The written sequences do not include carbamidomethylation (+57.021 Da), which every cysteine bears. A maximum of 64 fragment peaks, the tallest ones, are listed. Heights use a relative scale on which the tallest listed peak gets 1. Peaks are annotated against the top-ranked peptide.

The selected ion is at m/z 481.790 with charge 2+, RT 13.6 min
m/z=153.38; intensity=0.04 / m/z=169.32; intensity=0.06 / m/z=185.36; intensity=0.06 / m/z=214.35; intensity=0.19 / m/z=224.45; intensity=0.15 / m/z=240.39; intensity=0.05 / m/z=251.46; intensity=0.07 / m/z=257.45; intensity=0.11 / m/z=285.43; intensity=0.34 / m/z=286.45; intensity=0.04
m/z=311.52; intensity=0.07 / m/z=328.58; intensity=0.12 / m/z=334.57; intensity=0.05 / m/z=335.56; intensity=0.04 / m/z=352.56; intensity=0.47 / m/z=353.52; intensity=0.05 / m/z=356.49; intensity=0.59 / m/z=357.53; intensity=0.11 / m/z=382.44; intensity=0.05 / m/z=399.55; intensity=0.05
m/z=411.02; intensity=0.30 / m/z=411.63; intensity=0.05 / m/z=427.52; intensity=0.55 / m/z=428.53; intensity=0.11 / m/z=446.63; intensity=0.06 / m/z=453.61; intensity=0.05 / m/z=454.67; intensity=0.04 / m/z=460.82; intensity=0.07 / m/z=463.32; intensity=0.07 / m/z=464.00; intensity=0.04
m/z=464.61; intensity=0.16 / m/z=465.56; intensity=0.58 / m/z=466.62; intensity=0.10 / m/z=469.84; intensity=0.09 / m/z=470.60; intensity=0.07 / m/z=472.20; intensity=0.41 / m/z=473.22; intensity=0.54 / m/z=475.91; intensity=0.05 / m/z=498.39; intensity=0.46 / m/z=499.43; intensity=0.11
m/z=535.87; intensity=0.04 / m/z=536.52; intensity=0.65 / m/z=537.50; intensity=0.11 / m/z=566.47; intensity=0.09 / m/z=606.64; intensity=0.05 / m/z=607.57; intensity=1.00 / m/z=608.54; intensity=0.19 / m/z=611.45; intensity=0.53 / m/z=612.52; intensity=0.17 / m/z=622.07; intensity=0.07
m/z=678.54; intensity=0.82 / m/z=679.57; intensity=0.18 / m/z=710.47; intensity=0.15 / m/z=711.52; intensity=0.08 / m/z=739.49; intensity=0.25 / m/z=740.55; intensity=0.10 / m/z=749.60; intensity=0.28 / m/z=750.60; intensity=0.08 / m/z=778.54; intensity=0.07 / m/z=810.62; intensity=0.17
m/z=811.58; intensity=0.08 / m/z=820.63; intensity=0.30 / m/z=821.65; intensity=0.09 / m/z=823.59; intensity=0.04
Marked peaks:
ion	m/z
y(1) +K(+6)	153.38
y(2) +A	224.45
y(3) +Q	352.56
y(4) +L	465.56
y(5) +A	536.52
y(6) +A	607.57
y(7) +A	678.54
y(8) +A	749.60
y(9) +A	820.63
y(9)++	411.02
y(10)++ +A	446.63
b(3) +AAA	214.35
b(4) +A	285.43
b(5) +A	356.49
b(6) +A	427.52
b(7) +A	498.39
b(8) +L	611.45
b(9) +Q	739.49
b(10) +A	810.62
a(4)	257.45
precursor-H2O++	473.22
y(3) isotope	353.52
b(5) isotope	357.53
b(6) isotope	428.53
y(4) isotope	466.62
b(7) isotope	499.43
y(5) isotope	537.50
y(6) isotope	608.54
b(8) isotope	612.52
y(7) isotope	679.57
b(9) isotope	740.55
y(8) isotope	750.60
b(10) isotope	811.58
y(9) isotope	821.65
Hits:
1. AAAAAAALQAK(+6), near certain, 99%
PTMs: a heavy SILAC label on K11; Calculated monoisotopic mass: 961.5652 Da; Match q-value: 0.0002; Source protein: Large ribosomal subunit protein uL4 (RPL4, P36578); Taxon: Homo sapiens; Stretches of unproven order: none

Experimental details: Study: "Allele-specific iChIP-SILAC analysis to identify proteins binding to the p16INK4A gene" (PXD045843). Organism: Homo sapiens. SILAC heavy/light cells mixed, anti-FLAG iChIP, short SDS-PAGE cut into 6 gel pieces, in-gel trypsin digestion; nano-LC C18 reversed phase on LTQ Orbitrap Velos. The enzyme used for digestion was trypsin. Recorded with CID fragmentation (instrument: LTQ Orbitrap Velos). Fragments were measured at unit resolution, so match them within 0.5 m/z.